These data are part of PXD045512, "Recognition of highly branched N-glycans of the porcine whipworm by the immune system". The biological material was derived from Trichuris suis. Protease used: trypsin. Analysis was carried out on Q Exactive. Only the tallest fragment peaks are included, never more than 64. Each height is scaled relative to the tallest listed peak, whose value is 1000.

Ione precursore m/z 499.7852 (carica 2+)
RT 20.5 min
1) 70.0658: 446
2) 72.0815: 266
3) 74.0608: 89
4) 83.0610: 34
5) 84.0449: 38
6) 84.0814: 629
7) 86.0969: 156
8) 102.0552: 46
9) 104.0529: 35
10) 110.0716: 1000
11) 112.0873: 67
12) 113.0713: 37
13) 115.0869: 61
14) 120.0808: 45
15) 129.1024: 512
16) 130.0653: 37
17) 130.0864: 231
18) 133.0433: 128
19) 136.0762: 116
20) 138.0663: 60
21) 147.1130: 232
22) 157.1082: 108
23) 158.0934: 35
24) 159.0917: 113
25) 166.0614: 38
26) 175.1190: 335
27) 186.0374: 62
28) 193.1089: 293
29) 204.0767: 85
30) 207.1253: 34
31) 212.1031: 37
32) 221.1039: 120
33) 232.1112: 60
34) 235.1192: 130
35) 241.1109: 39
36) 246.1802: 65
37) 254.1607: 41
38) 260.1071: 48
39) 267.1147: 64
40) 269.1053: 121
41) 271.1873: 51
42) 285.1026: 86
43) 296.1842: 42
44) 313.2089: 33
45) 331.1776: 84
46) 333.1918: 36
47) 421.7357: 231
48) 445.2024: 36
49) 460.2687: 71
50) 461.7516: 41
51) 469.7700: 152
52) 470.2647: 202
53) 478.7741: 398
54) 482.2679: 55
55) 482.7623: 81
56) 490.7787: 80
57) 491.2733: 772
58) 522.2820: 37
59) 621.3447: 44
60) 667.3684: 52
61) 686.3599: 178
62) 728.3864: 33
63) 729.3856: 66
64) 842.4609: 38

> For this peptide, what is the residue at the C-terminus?
That is arginine (R).

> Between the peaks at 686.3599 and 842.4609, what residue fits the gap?
A gap of 156.1010 fits arginine (R), residue mass 156.1011.

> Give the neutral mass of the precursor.
997.556 Da, calculated as (m/z − 1.00728) × 2.

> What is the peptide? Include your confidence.
RRPEVWR
Chance of being right: 95%

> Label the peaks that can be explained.
- immonium P, 70.0658
- immonium V, 72.0815
- immonium E-H2O, 84.0449
- immonium E, 102.0552
- immonium R-NH3, 112.0873
- y1-H2O, 157.1082
- y1-NH3, 158.0934
- immonium W, 159.0917
- y1, 175.1190
- b2-NH3, 296.1842
- b2, 313.2089
- y6^2+, 421.7357
- y3, 460.2687
- parent-H2O^2+, 490.7787
- parent-NH3^2+, 491.2733
- b4-NH3, 522.2820
- b5-NH3, 621.3447
- y5, 686.3599
- y6, 842.4609

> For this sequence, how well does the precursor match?
Error -1.1 ppm vs. calculated m/z 499.7858.